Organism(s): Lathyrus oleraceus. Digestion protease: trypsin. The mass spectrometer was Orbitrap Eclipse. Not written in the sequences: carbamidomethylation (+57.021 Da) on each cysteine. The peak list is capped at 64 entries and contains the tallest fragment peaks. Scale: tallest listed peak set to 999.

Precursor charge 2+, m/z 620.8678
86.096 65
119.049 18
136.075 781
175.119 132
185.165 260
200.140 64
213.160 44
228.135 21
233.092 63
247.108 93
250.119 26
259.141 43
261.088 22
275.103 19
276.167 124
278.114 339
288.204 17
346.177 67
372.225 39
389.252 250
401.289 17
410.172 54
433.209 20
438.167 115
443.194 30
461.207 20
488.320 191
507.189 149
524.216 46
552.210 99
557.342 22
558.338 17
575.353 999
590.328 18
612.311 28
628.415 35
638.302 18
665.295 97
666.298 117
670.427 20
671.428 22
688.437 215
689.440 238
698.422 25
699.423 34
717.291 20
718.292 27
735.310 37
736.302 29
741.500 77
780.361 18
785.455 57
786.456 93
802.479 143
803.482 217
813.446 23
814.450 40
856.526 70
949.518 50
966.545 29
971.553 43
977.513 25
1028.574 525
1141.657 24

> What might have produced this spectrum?
VIGN[Deamidated]DLNLILR
Confidence in the match: near certain

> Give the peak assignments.
imm L/I at 86.096 | y1 at 175.119 | a2 at 185.165 | b2 at 213.160 | y2 at 288.204 | y3 at 401.289 | y5 at 628.415 | y6 at 741.500 | y7 at 856.526 | y8 at 971.553 | y9 at 1028.574 | y10 at 1141.657

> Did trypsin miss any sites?
Zero missed sites.

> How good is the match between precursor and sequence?
The deviation from the calculated m/z of 620.8666 is +1.9 ppm.